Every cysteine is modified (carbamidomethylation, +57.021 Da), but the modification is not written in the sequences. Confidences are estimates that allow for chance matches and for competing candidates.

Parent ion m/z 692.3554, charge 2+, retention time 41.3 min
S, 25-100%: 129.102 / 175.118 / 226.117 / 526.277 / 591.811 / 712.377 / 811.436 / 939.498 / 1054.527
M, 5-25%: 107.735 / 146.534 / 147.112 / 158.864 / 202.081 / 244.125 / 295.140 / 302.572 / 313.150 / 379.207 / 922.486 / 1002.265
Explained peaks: y9 1054.527; y6 712.377; y8 939.498; y10^2+ 591.811; y7 811.436; y4 526.277; y1 175.118; internal KD 244.125; y3 379.207; b3-NH3 313.150; b2 202.081
Proposed peptides:
1. SNKDQVSVFGFR, probability 99%
Mods: none
Molecular formula: C61H94N18O19
Calculated monoisotopic mass: 1382.6943 Da
Precursor error: +1.4 ppm
Bond coverage: 8 of 11
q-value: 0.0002
Source protein: 40S ribosomal protein S24 (ASPBRDRAFT_48888, A0A1L9U4J4)
Location: 25-36
Observed mass: 1382.696 Da
Stretches of unproven order: S1-N2, S7-V8, G10-F11

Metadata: The biological source of the sample is Aspergillus brasiliensis CBS 101740. Sample details: strain: CBS 101740; material: conidia; treatment: pulsed light; dose: 1.24 J/cm2. Proteolytic enzyme: trypsin. Instrument for these spectra: Q Exactive HF.